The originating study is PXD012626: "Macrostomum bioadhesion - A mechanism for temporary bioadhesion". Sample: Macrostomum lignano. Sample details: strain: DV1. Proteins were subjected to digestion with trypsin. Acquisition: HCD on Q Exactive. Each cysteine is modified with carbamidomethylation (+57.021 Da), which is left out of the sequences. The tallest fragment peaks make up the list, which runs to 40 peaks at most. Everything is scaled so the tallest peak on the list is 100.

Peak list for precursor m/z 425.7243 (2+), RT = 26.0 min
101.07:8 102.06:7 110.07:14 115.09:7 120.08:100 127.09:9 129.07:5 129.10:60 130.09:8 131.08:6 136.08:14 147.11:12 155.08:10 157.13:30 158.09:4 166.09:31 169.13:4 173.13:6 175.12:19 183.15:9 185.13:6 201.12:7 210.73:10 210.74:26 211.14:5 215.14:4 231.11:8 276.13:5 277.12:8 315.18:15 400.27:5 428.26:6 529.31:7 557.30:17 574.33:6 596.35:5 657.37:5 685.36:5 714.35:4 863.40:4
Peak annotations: y1 = 166.09 | b3 = 315.18 | b4 = 428.26 | b5 = 557.30 | b6 = 685.36 | y2-H2O = 276.13 | y2-NH3 = 277.12 | a2 = 131.08 | a4 = 400.27 | a5 = 529.31 | a6 = 657.37 | Q immonium = 101.07 | E immonium = 102.06 | F immonium = 120.08
Candidate peptides:
  TGRIEQF (prob. 0.45)
  TGRLEQF (prob. 0.45)
Mass alone cannot separate the I and L versions.